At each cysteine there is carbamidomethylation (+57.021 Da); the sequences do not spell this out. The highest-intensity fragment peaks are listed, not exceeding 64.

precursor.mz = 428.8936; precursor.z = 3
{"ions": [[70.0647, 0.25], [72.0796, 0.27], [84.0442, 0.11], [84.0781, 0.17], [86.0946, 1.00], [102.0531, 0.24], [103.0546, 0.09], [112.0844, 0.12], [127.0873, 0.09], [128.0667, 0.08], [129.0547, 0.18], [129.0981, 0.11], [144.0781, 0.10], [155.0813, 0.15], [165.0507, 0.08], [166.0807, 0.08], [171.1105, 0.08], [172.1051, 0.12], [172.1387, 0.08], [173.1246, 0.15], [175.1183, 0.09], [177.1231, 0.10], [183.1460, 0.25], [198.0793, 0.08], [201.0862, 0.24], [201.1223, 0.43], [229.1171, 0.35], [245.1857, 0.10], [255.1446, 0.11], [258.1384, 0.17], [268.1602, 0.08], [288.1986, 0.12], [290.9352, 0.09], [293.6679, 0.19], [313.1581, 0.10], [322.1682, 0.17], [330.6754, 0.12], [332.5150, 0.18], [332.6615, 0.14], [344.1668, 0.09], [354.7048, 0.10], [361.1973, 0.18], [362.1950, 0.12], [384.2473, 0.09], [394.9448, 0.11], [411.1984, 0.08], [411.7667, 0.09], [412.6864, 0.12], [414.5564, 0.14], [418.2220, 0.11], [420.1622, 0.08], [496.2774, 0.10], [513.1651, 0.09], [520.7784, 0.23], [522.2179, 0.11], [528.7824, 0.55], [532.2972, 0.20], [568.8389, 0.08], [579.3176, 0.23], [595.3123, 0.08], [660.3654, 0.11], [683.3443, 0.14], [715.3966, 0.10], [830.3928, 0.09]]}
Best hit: IDPLGEGAK[+43.0058]WR (90%)
Molecular formula: C57H89N17O17; Mass error: -2.5 ppm; Explained intensity: 39%; Neutral mass: 1283.659 Da
Peaks accounted for:
70.0647  immonium P
84.0442  immonium E-18
86.0946  immonium L/I
102.0531  immonium E
175.1183  y1
201.1223  a2
229.1171  b2
258.1384  y3-17^2
322.1682  y5-17^2
344.1668  y2-17
361.1973  y2
496.2774  b5
528.7824  y9^2
532.2972  y3

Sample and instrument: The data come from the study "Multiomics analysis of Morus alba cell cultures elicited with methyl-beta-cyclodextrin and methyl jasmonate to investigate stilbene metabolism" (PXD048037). Organism(s): Morus alba. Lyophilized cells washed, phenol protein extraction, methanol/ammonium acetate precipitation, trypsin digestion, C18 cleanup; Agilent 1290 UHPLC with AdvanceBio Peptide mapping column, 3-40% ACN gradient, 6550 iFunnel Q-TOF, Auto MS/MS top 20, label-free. Sample details: material: suspension culture cells; extract: total protein, phenol extraction, tryptic digest. Proteins were subjected to digestion with trypsin. Run on 6550 iFunnel Q-TOF LC/MS, fragmented with CID.